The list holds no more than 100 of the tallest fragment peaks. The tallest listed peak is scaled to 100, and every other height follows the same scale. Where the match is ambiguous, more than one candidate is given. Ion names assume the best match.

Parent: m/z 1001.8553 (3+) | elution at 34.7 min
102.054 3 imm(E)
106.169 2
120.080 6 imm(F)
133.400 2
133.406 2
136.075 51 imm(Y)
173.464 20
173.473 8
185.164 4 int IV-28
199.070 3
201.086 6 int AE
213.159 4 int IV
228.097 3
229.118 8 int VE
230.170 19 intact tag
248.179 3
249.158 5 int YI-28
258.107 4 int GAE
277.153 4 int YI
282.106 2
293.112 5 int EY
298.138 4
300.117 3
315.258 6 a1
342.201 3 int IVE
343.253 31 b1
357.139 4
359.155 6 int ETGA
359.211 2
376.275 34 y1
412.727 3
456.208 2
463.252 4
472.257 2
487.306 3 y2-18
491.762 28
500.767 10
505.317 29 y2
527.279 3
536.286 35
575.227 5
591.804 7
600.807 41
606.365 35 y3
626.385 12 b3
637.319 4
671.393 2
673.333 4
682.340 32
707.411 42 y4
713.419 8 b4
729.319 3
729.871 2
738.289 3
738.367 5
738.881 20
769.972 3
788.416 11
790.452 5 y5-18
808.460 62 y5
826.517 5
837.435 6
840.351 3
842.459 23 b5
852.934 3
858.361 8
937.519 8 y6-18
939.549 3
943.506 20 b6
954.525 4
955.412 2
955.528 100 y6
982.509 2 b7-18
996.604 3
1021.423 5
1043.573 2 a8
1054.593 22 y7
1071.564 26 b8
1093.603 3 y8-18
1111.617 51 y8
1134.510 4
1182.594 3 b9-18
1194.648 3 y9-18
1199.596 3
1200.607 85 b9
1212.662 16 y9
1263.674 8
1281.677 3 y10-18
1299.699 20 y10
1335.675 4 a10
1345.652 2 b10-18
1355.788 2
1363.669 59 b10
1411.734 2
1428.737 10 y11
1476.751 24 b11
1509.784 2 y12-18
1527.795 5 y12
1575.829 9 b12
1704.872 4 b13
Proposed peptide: (tmt)-IPWSETGAEYIVESTGVFTTTEK(tmt) [firm]
PTMs: a TMT 6/10/11-plex tag on the N-terminus and a TMT 6/10/11-plex tag on K23
Chemical formula: C131[13C]8H213N27[15N]2O44
Calculated mass: 3002.5530 Da
Mass error: -3.0 ppm
Explained intensity: 72%
Bonds covered: 20 of 22
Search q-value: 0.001
Protein match: Glyceraldehyde-3-phosphate dehydrogenase (CTHT_0004880, G0RXZ8)
Position in protein: 84-106
Taxon: Chaetomium thermophilum
Termini: one end was not made by the enzyme

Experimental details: Sample organism: Thermochaetoides thermophila. Conditions of this sample: strain: CGMCC 3.17990; material: mycelium; medium: CCM medium; time: 3 days growth; temperature: 30, 50 and 55 °C mixed in one TMT set; fraction: 3. Proteins were subjected to digestion with trypsin. Instrument = Q Exactive Plus; fragmentation = HCD.